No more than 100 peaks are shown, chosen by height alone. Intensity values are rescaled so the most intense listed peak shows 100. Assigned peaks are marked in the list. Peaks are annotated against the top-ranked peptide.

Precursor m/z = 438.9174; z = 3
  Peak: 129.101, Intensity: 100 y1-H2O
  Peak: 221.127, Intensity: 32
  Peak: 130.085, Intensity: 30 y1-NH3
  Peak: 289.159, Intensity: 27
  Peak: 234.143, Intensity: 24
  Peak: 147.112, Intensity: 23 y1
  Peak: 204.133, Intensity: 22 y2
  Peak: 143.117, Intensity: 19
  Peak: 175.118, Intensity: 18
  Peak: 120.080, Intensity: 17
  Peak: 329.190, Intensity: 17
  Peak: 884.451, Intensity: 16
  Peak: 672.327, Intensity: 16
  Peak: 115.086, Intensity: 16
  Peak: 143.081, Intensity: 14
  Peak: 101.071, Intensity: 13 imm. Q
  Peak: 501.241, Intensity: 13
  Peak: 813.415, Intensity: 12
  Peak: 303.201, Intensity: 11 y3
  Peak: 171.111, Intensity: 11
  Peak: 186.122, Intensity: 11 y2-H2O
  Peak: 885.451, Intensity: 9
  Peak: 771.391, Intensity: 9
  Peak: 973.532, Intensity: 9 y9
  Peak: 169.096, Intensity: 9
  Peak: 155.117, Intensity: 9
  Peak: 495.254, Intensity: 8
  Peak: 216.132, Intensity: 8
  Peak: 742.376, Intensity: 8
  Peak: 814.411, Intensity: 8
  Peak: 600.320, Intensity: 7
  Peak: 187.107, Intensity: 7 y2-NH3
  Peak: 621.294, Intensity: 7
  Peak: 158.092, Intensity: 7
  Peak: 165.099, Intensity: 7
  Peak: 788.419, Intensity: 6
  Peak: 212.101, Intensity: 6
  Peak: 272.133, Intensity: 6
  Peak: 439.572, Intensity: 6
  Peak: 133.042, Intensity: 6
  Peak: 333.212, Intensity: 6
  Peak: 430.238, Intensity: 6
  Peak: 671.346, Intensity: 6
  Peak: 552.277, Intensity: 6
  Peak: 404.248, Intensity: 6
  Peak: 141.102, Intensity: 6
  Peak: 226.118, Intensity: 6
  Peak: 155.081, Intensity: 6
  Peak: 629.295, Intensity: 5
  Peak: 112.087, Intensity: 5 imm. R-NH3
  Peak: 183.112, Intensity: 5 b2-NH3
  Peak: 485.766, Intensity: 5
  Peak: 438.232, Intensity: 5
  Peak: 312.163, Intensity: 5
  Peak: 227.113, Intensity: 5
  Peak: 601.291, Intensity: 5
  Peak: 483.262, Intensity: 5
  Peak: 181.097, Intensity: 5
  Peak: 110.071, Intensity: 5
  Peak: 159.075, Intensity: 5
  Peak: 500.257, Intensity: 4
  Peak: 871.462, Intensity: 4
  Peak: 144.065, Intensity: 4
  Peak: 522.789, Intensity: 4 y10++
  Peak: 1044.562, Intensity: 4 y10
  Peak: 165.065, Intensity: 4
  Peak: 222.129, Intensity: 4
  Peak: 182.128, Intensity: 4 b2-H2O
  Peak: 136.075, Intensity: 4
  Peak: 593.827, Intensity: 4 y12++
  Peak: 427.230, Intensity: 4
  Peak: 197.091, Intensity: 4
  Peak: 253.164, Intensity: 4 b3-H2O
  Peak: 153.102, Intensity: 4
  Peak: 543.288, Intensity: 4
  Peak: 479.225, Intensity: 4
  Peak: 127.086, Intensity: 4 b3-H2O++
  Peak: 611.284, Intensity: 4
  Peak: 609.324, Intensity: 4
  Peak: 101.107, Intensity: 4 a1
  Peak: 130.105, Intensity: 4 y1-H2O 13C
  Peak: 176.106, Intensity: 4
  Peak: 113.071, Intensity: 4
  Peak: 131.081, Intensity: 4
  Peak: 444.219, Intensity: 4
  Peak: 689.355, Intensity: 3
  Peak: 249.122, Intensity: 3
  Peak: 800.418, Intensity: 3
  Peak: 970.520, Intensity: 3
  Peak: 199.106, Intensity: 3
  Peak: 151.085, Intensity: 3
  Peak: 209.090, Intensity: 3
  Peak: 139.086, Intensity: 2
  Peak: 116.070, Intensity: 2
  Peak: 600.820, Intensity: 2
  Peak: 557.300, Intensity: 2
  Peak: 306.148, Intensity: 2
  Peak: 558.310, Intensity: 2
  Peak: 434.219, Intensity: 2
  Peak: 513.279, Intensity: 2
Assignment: KAAASALRQDVGK 0.99
Elemental formula: C55H99N19O18; Calculated mass: 1313.7415 Da; Precursor mass error: -8.5 ppm; Intensity explained: 32%; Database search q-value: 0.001; Precursor neutral mass: 1313.730 Da; Order not shown by the fragments: S5-D10

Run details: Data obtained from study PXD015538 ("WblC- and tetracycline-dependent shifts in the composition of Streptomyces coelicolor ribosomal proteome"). The sample was taken from Streptomyces coelicolor A3(2). The study tests whether the antibiotic-responsive transcription factor WblC (WhiB7) changes the protein composition of ribosomes during tetracycline stress in Streptomyces coelicolor. 70S ribosome fractions from untreated wild type, tetracycline-treated wild type and tetracycline-treated ΔwblC cells were compared by label-free quantitative proteomics. Recorded for this sample: strain: A3(2); material: 70S ribosome fraction; genotype: wblC deletion mutant; treatment: tetracycline; dose: 0.25 µg/ml; time: 2 h. The protease here was trypsin. Acquired on Q Exactive with HCD.